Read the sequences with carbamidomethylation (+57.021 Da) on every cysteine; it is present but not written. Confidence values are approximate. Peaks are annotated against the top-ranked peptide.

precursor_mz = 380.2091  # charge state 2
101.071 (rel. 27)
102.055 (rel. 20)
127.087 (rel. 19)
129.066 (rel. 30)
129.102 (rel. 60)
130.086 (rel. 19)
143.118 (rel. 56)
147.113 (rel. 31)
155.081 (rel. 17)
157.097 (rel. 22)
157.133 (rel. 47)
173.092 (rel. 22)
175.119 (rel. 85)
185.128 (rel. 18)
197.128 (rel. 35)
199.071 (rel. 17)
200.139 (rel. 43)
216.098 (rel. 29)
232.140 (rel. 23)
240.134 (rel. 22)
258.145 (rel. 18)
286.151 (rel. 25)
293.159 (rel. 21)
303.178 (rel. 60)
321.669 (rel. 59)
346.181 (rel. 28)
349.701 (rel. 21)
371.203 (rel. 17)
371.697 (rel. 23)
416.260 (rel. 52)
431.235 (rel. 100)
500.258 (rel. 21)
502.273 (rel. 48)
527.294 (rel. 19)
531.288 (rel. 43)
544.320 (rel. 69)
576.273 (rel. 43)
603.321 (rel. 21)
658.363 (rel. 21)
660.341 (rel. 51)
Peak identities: 175.119 (y1), 232.140 (y2), 303.178 (y3), 431.235 (y5), 502.273 (y6), 603.321 (y7), 660.341 (y8), 157.097 (b2), 258.145 (b3), 286.151 (y3-NH3), 293.159 (y7-H2O^2+), 321.669 (y8-H2O^2+), 240.134 (b3-H2O), 129.102 (a2), 371.203 (parent-H2O^2+), 371.697 (parent-NH3^2+), 101.071 (int. AG-CO), 129.066 (int. AG), 155.081 (int. TA-H2O), 173.092 (int. TA)
Top candidate: VGTAGAAGR, probability 0.99
PTMs: none; Mass error: +0.2 ppm; Explained intensity: 54%; Species: Marchantia polymorpha; Residues the ladder does not order: G5-A6

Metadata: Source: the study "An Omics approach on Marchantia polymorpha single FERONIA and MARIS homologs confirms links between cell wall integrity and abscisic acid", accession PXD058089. Sample from Marchantia polymorpha. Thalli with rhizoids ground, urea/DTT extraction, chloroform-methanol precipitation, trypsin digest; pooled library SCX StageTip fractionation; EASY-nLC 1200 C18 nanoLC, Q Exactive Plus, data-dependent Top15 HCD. The sample: run type: fraction series; material: thallus with rhizoids; pooled conditions: Tak-1, Tak-2, Mpfer-1, Mpmri-1; extract: strong cation exchange fractionation; fraction: SCX fraction 5. Digest: trypsin. MS instrument: Q Exactive Plus | fragmentation: HCD.